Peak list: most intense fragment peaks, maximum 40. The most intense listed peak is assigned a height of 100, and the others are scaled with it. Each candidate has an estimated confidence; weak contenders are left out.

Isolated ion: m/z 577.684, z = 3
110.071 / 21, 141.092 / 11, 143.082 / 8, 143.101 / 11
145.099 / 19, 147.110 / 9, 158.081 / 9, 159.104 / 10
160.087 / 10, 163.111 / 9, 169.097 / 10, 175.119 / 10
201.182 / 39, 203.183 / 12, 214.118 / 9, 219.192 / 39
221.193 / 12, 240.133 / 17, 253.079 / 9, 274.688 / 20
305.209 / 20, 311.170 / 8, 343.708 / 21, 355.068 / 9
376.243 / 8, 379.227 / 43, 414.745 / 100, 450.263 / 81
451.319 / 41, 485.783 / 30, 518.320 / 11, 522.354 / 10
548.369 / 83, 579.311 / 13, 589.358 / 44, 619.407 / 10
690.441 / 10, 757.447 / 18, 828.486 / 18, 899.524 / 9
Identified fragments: y1 +K(+304.21) = 451.319 | y2 +P = 548.369 | y2++ = 274.688 | y3 +A = 619.407 | y4 +A = 690.441 | b1 +(+304.21)-A = 376.243 | b3 +AA = 518.320 | b4 +A = 589.358 | b6 +PA = 757.447 | b7 +A = 828.486 | b8 +A = 899.524 | internal-AAA = 214.118 | internal-AAP = 240.133 | internal-AAAP = 311.170 | intact tag = 305.209
Hits:
1) (+304.21)-AAAAPAAAAAAAPK(+304.21): confident
Modified residues: an iTRAQ 8-plex tag on the N-terminus and an iTRAQ 8-plex tag on K14
Monoisotopic mass: 1730.0300 Da
Matched intensity: 37%
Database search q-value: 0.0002
Peptide ends: one end was not made by the enzyme
Order taken from the database: P5-A6

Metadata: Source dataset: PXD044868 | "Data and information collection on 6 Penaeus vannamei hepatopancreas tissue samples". Source organism: Penaeus vannamei. Conditions of this sample: material: hepatopancreas; treatment: white spot syndrome virus infection; time: 12 h post infection. The digestion used trypsin. Recorded on Q Exactive HF.